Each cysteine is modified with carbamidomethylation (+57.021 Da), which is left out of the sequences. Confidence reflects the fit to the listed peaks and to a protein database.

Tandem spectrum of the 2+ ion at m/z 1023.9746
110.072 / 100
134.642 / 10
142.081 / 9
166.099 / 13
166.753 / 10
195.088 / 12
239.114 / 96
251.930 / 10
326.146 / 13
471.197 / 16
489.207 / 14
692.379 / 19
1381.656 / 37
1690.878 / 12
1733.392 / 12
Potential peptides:
* HTSYISGPWFDM[+15.9949]YLSAR (0.60)
Precursor neutral mass: 2045.935 Da
Peaks accounted for: imm(H) = 110.07, b2 = 239.11, b3 = 326.15, b4-H2O = 471.20, b4 = 489.21, y12-CH4SO = 1381.66

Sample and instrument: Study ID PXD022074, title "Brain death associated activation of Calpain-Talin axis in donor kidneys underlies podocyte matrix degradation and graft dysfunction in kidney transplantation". Sample organism: Homo sapiens. Conditions of this sample: run type: fraction series; material: kidney cortex biopsy, pooled; fraction: gel slice 11. Cleavage enzyme: trypsin. The instrument was Q Exactive HF.